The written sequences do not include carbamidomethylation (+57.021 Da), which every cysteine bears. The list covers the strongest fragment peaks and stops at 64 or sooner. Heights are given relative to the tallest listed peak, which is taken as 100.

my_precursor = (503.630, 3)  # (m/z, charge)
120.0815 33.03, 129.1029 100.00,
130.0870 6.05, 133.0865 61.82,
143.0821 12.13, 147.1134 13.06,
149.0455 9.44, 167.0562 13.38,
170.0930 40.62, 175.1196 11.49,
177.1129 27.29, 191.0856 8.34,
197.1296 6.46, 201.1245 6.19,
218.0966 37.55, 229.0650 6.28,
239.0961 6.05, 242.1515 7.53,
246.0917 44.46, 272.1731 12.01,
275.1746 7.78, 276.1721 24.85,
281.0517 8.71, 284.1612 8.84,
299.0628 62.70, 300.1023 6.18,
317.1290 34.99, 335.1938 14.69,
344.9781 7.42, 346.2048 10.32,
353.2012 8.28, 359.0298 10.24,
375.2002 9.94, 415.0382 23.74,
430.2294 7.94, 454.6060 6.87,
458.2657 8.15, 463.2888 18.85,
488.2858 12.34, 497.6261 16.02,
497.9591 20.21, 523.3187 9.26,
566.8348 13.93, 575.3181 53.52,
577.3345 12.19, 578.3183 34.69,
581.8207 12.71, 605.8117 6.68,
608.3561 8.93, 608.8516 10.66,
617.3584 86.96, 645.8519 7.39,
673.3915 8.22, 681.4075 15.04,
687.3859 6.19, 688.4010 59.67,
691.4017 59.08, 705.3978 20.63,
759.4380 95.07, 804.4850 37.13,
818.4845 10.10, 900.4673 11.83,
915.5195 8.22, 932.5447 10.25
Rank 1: FKTSLQILDKSTK
Posterior probability: 0.99
PTMs: none; Calculated mass: 1507.8610 Da; Share of listed intensity explained: 46%; Protein: Ribitol-5-phosphate xylosyltransferase 1 (RXYLT1, Q9Y2B1); Protein's organism: Homo sapiens; Measured neutral mass: 1507.868 Da
Fragment ions: {"120.08": "imm F", "129.10": "y1-H2O", "130.09": "y1-NH3", "147.11": "y1", "276.17": "b2", "335.19": "y3", "346.20": "y6^2", "353.20": "b6^2", "430.23": "internal TSLQ", "454.61": "y12^3", "458.27": "y8-NH3^2", "463.29": "y4", "497.63": "precursor-H2O^3", "497.96": "precursor-NH3^3", "523.32": "y9^2", "566.83": "y10^2", "577.33": "b5", "578.32": "y5", "608.36": "y11-H2O^2", "608.85": "y11-NH3^2", "617.36": "y11^2", "673.39": "y6-H2O", "681.41": "y12^2", "687.39": "b6-H2O", "691.40": "y6", "705.40": "b6", "804.49": "y7", "818.48": "b7", "915.52": "y8-NH3", "932.54": "y8"}

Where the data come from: Sample source (organism): Homo sapiens. Proteolysis: trypsin. MS2 fragmentation method: HCD.